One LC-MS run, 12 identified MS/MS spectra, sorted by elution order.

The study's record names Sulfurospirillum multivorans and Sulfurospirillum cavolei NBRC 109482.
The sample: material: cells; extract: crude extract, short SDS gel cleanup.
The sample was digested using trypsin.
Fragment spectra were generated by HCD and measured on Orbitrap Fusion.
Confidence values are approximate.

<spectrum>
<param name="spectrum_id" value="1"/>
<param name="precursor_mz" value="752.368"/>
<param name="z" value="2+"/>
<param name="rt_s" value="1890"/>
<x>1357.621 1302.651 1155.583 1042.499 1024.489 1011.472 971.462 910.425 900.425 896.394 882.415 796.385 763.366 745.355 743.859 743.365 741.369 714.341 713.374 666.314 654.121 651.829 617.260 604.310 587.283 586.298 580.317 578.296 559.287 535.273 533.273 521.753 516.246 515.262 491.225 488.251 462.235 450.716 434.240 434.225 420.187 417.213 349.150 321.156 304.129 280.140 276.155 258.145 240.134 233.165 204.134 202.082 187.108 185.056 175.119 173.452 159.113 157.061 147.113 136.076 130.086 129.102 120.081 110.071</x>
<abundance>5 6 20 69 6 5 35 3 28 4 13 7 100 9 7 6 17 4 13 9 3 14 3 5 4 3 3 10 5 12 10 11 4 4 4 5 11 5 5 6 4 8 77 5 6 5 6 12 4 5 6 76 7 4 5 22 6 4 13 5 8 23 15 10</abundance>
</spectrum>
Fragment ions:
110.071 → imm(H)
120.081 → imm(F)
129.102 → y1-H2O
130.086 → y1-NH3
147.113 → y1
185.056 → b2-NH3
202.082 → b2
258.145 → y2-H2O
276.155 → y2
280.140 → int. AAH
321.156 → a3
349.150 → b3
434.225 → y4
434.240 → a4
450.716 → y8++
462.235 → b4
515.262 → b5-H2O
516.246 → b5-NH3
521.753 → y10++
533.273 → b5
535.273 → y5
578.296 → y11++
586.298 → b6-H2O
587.283 → b6-NH3
604.310 → b6
617.260 → int. PMTGTE
651.829 → y12++
666.314 → y6
713.374 → a7
741.369 → b7
743.365 → prec-H2O++
743.859 → prec-NH3++
745.355 → y7-H2O
763.366 → y7
882.415 → y8-H2O
900.425 → y8
971.462 → y9
1024.489 → y10-H2O
1042.499 → y10
1155.583 → y11
1302.651 → y12
1357.621 → b13
Top hit: SNFIAAHPMTGTEK (0.99)
Mods: none; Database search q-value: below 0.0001

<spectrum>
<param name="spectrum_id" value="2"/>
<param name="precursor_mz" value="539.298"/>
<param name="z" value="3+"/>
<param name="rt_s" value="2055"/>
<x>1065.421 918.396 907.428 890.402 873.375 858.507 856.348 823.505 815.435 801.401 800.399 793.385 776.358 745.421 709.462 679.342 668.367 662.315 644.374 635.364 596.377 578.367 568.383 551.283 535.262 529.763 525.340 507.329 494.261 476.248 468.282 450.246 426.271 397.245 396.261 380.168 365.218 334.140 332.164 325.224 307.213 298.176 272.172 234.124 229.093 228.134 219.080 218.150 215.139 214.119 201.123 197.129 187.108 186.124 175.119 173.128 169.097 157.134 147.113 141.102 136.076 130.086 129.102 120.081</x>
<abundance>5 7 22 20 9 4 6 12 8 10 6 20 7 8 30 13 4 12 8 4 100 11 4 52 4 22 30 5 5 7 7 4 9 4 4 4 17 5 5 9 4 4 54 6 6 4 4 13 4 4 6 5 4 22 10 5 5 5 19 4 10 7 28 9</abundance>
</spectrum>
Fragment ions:
120.081 → imm(F)
129.102 → y1-H2O
130.086 → y1-NH3
147.113 → y1
197.129 → int. PV
201.123 → y2-NH3
218.150 → y2
228.134 → int. IN
229.093 → int. NN
298.176 → int. PVT
307.213 → b3-H2O
325.224 → b3
334.140 → int. GEF
365.218 → y3
397.245 → int. PVTV
426.271 → b4
468.282 → int. PVTVA
476.248 → y4-H2O
494.261 → y4
507.329 → b5-H2O
525.340 → b5
551.283 → y5
568.383 → a6
578.367 → b6-H2O
596.377 → b6
662.315 → y6-NH3
679.342 → y6
709.462 → b7
776.358 → y7-NH3
793.385 → y7
823.505 → b8
890.402 → y8-NH3
907.428 → y8
Top hit: KPVTVAINNQGEFAK (0.99)
Mods: none; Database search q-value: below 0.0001

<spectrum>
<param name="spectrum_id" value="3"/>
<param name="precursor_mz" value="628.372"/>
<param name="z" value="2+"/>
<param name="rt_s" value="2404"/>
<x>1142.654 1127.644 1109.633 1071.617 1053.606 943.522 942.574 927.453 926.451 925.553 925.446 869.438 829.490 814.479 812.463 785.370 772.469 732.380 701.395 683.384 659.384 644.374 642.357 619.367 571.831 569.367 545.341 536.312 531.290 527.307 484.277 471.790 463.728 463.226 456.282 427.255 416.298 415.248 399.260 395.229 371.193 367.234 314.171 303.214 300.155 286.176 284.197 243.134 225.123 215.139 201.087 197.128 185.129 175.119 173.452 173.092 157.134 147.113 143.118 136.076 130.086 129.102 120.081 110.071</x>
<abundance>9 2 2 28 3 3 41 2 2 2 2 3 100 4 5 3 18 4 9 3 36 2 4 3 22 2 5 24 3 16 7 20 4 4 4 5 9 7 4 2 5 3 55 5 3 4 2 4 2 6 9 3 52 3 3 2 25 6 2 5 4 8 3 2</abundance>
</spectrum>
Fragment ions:
129.102 → y1-H2O
130.086 → y1-NH3
147.113 → y1
157.134 → a2
173.092 → int. AE-CO
185.129 → b2
201.087 → int. AE
215.139 → int. EL-CO
225.123 → int. EL-H2O
243.134 → int. EL
284.197 → int. LGI
286.176 → a3
300.155 → int. ELG
303.214 → y2
314.171 → b3
371.193 → int. AELG
399.260 → a4
415.248 → y7++
416.298 → y3
427.255 → b4
456.282 → a5
471.790 → y8++
484.277 → b5
527.307 → y9-H2O++
536.312 → y9++
545.341 → y4
571.831 → y10++
619.367 → prec-H2O++
642.357 → y5-NH3
659.384 → y5
772.469 → y6
812.463 → y7-NH3
829.490 → y7
925.553 → y8-NH3
942.574 → y8
1053.606 → y9-H2O
1071.617 → y9
1109.633 → b10
1142.654 → y10
Top hit: LAELGINELRK (0.99)
Mods: none; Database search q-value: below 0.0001

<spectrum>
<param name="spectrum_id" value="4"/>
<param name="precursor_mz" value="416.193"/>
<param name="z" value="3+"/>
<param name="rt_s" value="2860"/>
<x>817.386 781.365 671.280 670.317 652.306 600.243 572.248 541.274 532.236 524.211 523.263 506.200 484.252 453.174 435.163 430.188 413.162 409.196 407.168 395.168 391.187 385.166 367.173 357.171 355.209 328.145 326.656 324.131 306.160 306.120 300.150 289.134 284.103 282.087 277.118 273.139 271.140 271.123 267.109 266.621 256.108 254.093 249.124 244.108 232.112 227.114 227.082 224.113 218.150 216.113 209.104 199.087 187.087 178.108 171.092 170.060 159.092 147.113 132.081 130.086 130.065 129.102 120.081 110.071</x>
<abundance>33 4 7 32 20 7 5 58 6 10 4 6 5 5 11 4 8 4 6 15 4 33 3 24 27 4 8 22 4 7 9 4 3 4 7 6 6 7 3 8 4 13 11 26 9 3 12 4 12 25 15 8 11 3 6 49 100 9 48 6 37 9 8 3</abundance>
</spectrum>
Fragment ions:
110.071 → imm(H)
120.081 → imm(F)
129.102 → y1-H2O
130.086 → y1-NH3
147.113 → y1
159.092 → imm(W)
178.108 → y3++
209.104 → int. HA
216.113 → a2
218.150 → y2
244.108 → b2
249.124 → int. FE-CO
267.109 → int. EH
271.140 → y5++
277.118 → int. FE
306.120 → int. GEH-H2O
324.131 → int. GEH
326.656 → y6-H2O++
355.209 → y3
395.168 → int. GEHA
409.196 → y7++
430.188 → b3
453.174 → int. EGEH
484.252 → y4
523.263 → y5-H2O
541.274 → y5
652.306 → y6-H2O
670.317 → y6
817.386 → y7
Top hit: WGWFEGEHAK (0.99)
Mods: none; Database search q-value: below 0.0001

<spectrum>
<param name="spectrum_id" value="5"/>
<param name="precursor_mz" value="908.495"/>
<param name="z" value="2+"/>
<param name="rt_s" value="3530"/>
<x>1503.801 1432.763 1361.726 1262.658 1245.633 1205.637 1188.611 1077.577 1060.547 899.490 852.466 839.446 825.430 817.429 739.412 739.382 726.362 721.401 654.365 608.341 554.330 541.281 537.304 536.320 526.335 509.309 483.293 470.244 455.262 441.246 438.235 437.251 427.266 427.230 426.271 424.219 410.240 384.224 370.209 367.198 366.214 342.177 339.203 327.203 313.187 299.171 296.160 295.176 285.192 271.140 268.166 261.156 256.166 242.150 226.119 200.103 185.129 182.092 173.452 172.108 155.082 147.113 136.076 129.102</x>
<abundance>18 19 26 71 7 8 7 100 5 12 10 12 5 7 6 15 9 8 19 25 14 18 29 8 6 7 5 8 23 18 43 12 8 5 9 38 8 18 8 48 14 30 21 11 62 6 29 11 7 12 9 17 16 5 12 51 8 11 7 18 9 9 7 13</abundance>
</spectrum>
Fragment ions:
129.102 → y1-H2O
136.076 → imm(Y)
147.113 → y1
172.108 → a2
182.092 → b2-H2O
185.129 → int. AI
200.103 → b2
226.119 → int. QP
242.150 → int. QL
256.166 → int. AIA
261.156 → y2
285.192 → a3
295.176 → b3-H2O
296.160 → b3-NH3
299.171 → int. AAVG
313.187 → b3
327.203 → int. AIAA
339.203 → int. PQL
366.214 → b4-H2O
367.198 → b4-NH3
384.224 → b4
424.219 → y3
427.266 → a5
437.251 → b5-H2O
438.235 → b5-NH3
455.262 → b5
470.244 → int. PQLM
526.335 → a6
536.320 → b6-H2O
537.304 → y4
541.281 → int. PQLMA
554.330 → b6
608.341 → y5
654.365 → int. PQLMAI
721.401 → b8-H2O
739.382 → y6
739.412 → b8
852.466 → y7
899.490 → prec-H2O++
1060.547 → y9-NH3
1077.577 → y9
1188.611 → y10-NH3
1205.637 → y10
1245.633 → y11-NH3
1262.658 → y11
1361.726 → y12
1432.763 → y13
1503.801 → y14
Top hit: QAIAAVGQPQLMAIYNK (0.99)
Mods: none; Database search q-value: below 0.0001

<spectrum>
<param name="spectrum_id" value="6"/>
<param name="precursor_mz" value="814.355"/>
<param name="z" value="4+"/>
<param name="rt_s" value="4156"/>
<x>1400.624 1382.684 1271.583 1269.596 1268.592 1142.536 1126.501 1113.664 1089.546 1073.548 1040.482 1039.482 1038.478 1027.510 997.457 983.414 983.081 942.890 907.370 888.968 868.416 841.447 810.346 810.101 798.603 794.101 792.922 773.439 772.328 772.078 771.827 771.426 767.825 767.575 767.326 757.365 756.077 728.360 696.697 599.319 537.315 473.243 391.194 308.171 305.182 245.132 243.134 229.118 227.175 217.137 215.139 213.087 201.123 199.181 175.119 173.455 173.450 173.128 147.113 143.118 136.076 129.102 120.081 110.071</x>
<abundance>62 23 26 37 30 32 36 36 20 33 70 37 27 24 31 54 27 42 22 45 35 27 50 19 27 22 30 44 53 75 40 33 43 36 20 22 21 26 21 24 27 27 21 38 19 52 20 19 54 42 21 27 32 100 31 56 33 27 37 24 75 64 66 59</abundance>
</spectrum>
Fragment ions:
110.071 → imm(H)
120.081 → imm(F)
143.118 → a2
175.119 → y1
308.171 → b3
391.194 → y3
771.827 → y26++++
772.078 → y26++++ iso1
772.328 → y26++++ iso2
810.101 → prec-NH3++++
810.346 → prec-NH3++++ iso1
868.416 → y7
907.370 → b16++
942.890 → b17++
983.081 → y25+++
983.414 → y25+++ iso1
997.457 → y8
1126.501 → y9
Top hit: AVHTDAVDEHEEM[+15.9949]DFAAMLEESFKDSER (0.90)
Mods: oxidation on M13; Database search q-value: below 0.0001

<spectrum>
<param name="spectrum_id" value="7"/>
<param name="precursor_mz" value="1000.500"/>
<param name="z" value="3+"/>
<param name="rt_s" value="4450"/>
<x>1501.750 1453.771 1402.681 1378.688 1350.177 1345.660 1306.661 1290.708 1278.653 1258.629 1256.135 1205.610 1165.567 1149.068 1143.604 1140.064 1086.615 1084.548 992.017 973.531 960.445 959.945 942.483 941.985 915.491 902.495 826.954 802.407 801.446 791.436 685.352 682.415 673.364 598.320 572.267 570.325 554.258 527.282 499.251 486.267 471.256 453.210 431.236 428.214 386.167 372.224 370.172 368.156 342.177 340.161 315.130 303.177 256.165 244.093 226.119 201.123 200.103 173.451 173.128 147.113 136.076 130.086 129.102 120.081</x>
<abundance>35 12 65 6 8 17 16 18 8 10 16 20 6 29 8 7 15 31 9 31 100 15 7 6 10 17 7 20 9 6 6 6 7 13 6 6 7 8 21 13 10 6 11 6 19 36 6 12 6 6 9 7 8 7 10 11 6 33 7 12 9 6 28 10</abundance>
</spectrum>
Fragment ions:
120.081 → imm(F)
129.102 → a2
130.086 → y1-NH3
136.076 → imm(Y)
147.113 → y1
226.119 → b3-H2O
340.161 → int. NPQ
370.172 → b5-H2O
372.224 → y3
486.267 → y4
572.267 → b7-H2O
685.352 → b8-H2O
791.436 → y14++
801.446 → y7
826.954 → y15++
902.495 → y8
941.985 → y17++
942.483 → y17++ iso1
973.531 → y9
1084.548 → y20++
1086.615 → y10
1140.064 → y21-H2O++
1149.068 → y21++
1205.610 → y22++
1256.135 → y23++
1290.708 → y12
1306.661 → y24++
1350.177 → y25++
1378.688 → y26++
1453.771 → y13
Top hit: VGSGSTTLEGEVDDAKYGFIATTTLNPQK (0.99)
Mods: none; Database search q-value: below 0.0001

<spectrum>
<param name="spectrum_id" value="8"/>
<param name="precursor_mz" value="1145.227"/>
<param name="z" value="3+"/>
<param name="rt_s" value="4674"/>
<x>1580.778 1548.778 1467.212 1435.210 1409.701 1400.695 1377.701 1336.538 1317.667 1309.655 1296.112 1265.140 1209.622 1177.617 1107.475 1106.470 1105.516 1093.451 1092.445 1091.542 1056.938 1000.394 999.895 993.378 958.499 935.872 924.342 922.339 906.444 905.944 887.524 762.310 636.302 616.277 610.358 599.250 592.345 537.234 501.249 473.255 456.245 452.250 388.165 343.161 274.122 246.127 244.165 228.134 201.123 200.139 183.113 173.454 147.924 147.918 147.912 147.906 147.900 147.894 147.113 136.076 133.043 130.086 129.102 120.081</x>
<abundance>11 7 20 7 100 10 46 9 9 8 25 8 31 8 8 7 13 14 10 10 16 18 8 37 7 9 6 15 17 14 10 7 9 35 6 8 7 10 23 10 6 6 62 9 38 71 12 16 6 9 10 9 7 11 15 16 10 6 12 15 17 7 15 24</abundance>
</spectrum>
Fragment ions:
129.102 → y1-H2O
130.086 → y1-NH3
133.043 → a1
136.076 → imm(Y)
147.113 → y1
200.139 → int. IN-CO
228.134 → int. IN
246.127 → a2
274.122 → b2
343.161 → int. NLD
388.165 → b3
456.245 → int. INLD
473.255 → a4
501.249 → b4
537.234 → y4
599.250 → b5-NH3
616.277 → b5
636.302 → y5
958.499 → y17++
1091.542 → y9
1177.617 → y21-CH4SO++
1209.622 → y21++
1265.140 → y22-H2O++
1317.667 → y23++
1377.701 → y25-CH4SO++
1400.695 → y25-H2O++
1409.701 → y25++
1435.210 → y26-CH4SO++
1467.212 → y26++
1548.778 → y28-CH4SO++
1580.778 → y28++
Top hit: C[+57.0215]INLDPSSEPEIYGAIRQDALLENVVM[+15.9949]NEK (0.90)
Mods: carbamidomethylation on C1 and oxidation on M27; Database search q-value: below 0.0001

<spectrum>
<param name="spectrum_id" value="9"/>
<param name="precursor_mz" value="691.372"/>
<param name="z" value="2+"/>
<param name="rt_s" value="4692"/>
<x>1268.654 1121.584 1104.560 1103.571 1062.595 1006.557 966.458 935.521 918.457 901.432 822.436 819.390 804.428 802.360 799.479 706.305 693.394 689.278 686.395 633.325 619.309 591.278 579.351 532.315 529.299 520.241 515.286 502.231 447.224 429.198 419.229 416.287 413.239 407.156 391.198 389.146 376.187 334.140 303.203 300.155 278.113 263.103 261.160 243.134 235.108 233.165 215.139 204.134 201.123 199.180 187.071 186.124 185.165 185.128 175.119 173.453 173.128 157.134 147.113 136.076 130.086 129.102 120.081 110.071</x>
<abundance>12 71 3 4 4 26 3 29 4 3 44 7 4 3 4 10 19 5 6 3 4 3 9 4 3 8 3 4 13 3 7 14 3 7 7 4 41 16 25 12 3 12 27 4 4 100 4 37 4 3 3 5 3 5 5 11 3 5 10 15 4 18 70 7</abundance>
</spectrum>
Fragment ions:
120.081 → imm(F)
129.102 → y1-H2O
130.086 → y1-NH3
136.076 → imm(Y)
147.113 → y1
157.134 → int. AL-CO
185.128 → int. AL
186.124 → y2-H2O
187.071 → int. DA
204.134 → y2
215.139 → int. LE-CO
233.165 → a2
235.108 → int. FD-CO
243.134 → int. LE
261.160 → b2
263.103 → int. FD
278.113 → int. NY
300.155 → int. DAL
303.203 → y3
334.140 → int. FDA
376.187 → b3
389.146 → int. ENY-H2O
391.198 → int. NYL
407.156 → int. ENY
416.287 → y4
419.229 → a4
429.198 → int. DALE
447.224 → b4
520.241 → int. LENY
579.351 → y5
693.394 → y6
804.428 → y7-H2O
822.436 → y7
935.521 → y8
966.458 → b8
1006.557 → y9
1103.571 → y10-H2O
1104.560 → y10-NH3
1121.584 → y10
1268.654 → y11
Top hit: LFDALENYLVGK (0.99)
Mods: none; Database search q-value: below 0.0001

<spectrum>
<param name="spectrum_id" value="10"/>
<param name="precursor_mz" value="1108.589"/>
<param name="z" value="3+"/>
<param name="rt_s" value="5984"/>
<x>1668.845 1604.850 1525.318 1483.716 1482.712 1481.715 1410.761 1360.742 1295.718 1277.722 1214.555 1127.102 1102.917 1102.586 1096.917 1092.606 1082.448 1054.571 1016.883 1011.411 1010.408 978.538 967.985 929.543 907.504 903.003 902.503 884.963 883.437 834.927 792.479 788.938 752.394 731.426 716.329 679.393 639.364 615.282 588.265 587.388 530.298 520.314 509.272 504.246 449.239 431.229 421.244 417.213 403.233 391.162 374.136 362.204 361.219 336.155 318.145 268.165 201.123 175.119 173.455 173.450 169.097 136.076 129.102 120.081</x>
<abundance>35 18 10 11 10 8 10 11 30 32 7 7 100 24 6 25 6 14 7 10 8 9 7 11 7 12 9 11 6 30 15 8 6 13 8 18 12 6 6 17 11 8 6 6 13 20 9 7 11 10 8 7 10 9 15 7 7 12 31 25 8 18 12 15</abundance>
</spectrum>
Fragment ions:
120.081 → imm(F)
136.076 → imm(Y)
175.119 → y1
201.123 → int. IS
361.219 → y3
374.136 → b3-NH3
391.162 → b3
504.246 → b4
587.388 → y5
588.265 → b5-NH3
639.364 → y11++
716.329 → b6-H2O
731.426 → y13++
788.938 → y14++
902.503 → y17++
903.003 → y17++ iso1
929.543 → y8
978.538 → y27+++
1016.883 → y28+++
1092.606 → y9
1102.586 → prec-H2O+++
1102.917 → prec-NH3+++
1277.722 → y11
1295.718 → y24++
1410.761 → y26++
Top hit: QFDLTEPIKAYVDGAVDALGKYNLDIISVR (0.90)
Mods: none; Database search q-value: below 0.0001

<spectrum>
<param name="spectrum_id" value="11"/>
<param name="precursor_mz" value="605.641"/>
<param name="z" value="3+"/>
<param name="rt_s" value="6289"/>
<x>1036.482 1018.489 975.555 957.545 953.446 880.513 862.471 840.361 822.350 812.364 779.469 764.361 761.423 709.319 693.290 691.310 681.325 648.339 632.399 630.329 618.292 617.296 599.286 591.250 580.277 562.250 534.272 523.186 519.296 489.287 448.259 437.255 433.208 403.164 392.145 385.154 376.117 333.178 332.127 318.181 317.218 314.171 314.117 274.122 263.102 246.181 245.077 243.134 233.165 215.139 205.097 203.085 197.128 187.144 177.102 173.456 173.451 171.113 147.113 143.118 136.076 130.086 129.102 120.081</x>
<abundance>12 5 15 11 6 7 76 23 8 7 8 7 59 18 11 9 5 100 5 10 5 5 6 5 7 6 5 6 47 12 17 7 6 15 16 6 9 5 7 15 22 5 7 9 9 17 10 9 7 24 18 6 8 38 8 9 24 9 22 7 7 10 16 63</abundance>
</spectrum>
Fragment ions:
120.081 → imm(F)
129.102 → y1-H2O
130.086 → y1-NH3
143.118 → int. GL-CO
147.113 → y1
171.113 → int. GL
177.102 → a2
187.144 → int. LT-CO
197.128 → int. LT-H2O
203.085 → int. AM
205.097 → b2
215.139 → int. LT
243.134 → int. LE
245.077 → int. DE
246.181 → y2
263.102 → int. FD
274.122 → int. AMA
314.117 → int. EAM-H2O
314.171 → int. LEA
317.218 → y3
318.181 → b3
332.127 → int. EAM
376.117 → int. DEM
392.145 → int. FDE
403.164 → int. EAMA
433.208 → int. GLFD
448.259 → y4
519.296 → y5
523.186 → int. FDEM
580.277 → b5
630.329 → y6-H2O
648.339 → y6
681.325 → a6
691.310 → b6-H2O
709.319 → b6
761.423 → y7
812.364 → a7
822.350 → b7-H2O
840.361 → b7
862.471 → y8
953.446 → b8
957.545 → y9-H2O
975.555 → y9
1036.482 → b9-H2O
Top hit: FGLFDEMLTLEAMAVK (0.99)
Mods: none; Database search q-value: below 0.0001

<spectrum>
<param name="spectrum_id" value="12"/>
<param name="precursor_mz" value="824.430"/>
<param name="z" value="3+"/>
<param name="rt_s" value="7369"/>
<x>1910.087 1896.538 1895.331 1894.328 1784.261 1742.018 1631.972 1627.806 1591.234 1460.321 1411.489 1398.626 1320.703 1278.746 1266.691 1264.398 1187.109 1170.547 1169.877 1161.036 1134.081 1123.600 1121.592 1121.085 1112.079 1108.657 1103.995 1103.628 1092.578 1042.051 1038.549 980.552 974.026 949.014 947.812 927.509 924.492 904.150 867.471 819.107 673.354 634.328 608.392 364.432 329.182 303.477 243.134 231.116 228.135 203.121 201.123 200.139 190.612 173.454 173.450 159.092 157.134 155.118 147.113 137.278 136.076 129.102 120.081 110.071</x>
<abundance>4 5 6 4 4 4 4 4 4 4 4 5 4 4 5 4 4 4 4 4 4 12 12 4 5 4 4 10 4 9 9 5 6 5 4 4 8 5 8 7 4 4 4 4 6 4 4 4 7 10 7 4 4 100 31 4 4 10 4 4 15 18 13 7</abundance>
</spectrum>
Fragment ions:
110.071 → imm(H)
120.081 → imm(F)
129.102 → y1-H2O
147.113 → y1
159.092 → imm(W)
200.139 → y2-H2O
201.123 → y2-NH3
203.121 → a2
231.116 → b2
329.182 → int. NTL
867.471 → y8
949.014 → y18++
980.552 → y9
1042.051 → y19++
1092.578 → y20++
1108.657 → y10
1112.079 → y21-H2O++
1121.085 → y21++
1278.746 → y12
Top hit: VMGTWDFGADLGLKLPSNTLHAK (0.90)
Mods: none; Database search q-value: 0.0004